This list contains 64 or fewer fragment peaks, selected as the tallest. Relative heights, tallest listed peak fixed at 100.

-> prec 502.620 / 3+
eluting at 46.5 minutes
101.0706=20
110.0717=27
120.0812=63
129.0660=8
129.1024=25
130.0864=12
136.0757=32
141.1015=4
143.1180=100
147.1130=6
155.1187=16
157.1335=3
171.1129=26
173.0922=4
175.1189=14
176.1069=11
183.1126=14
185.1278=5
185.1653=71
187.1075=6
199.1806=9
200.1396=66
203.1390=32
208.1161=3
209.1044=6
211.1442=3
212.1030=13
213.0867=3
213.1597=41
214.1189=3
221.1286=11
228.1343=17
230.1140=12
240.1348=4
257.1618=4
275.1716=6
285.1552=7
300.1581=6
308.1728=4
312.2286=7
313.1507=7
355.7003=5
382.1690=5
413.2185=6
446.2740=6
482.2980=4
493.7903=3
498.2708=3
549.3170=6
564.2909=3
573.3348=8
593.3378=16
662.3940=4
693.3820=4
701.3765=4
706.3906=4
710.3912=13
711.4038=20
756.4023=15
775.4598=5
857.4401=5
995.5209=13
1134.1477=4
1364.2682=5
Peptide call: AVNLLDAVHAVQQK, secure
PTMs: none
Elemental formula: C66H112N20O20
Calculated monoisotopic mass: 1504.8362 Da
Backbone bonds with an ion: 7 of 13
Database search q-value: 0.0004
From protein: CRISPR-associated endonuclease Cas9 (csn1, S6A330)
Observed mass: 1504.838 Da
Residues the ladder does not order: A1-V2, D6-V8, A10-Q12
Fragment matches: 101.0706 immonium Q; 110.0717 immonium H; 129.1024 y1-H2O; 130.0864 y1-NH3; 143.1180 a2; 147.1130 y1; 171.1129 b2; 257.1618 a3; 275.1716 y2; 285.1552 b3; 308.1728 internal-AVH; 355.7003 y6++; 498.2708 y9++; 573.3348 y5; 710.3912 y6; 995.5209 y9

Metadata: Sample details: organism: Treponema pedis; material: cell pellet. Protease for the digest: trypsin. Spectrometer: Q Exactive.